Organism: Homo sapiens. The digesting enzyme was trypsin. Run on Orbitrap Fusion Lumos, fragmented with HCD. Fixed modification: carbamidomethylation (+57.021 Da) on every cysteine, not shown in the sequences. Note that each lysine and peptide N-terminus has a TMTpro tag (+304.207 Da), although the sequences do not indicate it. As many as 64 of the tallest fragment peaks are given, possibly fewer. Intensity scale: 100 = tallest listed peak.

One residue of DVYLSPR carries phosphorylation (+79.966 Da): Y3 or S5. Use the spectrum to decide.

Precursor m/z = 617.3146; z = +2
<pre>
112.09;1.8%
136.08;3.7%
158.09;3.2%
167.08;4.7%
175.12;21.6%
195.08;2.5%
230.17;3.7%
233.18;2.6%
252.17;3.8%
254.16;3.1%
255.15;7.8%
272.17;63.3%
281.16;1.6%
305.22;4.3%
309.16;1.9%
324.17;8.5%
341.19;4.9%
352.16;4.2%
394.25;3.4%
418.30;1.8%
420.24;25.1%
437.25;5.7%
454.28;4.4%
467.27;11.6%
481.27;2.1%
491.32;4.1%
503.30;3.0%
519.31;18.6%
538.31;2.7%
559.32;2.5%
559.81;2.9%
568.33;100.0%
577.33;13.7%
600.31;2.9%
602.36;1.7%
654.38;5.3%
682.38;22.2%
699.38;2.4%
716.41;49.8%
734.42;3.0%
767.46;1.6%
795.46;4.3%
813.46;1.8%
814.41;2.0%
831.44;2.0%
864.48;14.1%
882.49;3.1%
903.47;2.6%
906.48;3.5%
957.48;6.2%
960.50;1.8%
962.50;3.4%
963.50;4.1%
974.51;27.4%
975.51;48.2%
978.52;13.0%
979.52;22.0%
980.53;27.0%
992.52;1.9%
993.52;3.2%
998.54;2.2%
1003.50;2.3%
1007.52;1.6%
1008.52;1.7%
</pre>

Localization to S5 is in line with b3 at 682.38 and b4 at 795.46; localization to Y3 is not. Assigned site S5: DVYLS[+79.9663]PR.

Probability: 0.99
Matched peaks: 568.33 [p-H3PO4^2]; 272.17 [y2]; 716.41 [y6-H3PO4]; 420.24 [b1]; 682.38 [b3]; 175.12 [y1]; 519.31 [b2]; 864.48 [b5-H3PO4]; 255.15 [y2-NH3]; 654.38 [a3]; 341.19 [y3-H3PO4]; 454.28 [y4-H3PO4]; 795.46 [b4]; 305.22 [intact tag]; 491.32 [a2]; 136.08 [imm. Y]; 158.09 [y1-NH3]; 254.16 [y2-H2O]; 112.09 [imm. R-NH3]; 767.46 [a4]